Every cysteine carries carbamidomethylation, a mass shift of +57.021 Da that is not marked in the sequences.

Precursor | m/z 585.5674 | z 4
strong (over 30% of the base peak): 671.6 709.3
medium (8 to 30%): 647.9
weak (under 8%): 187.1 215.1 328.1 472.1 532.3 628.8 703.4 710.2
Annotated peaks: y15³⁺ (628.8) | y16³⁺ +G (647.9) | y17³⁺ +A (671.6) | y18³⁺ +L (709.3) | b2 +TL (215.1) | b3 +L (328.1) | a2 (187.1)
Sequence: TLLAGLQQNHTLDFQEQVRK (confidence 90%)
PTMs: none
Formula: C102H167N31O32
Calculated monoisotopic mass: 2338.2393 Da
Share of listed intensity explained: 94%
Cleavages seen: 4 of 19
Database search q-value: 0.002
Protein: Uncharacterized protein SAV0968 (SAV0968, Q99VC2)
Position in protein: 43-62
Protein's organism: Staphylococcus aureus
Precursor neutral mass: 2338.240 Da
Order not fixed by the main ion series: T1-L2, L6-K20

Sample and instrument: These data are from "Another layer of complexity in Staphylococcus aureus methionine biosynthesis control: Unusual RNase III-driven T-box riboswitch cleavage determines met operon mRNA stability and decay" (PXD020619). The analysed material came from Staphylococcus aureus subsp. aureus str. Newman. Proteins were proteolysed with trypsin. Fragmentation = CID. Expect fragment mass errors of up to 0.5 m/z.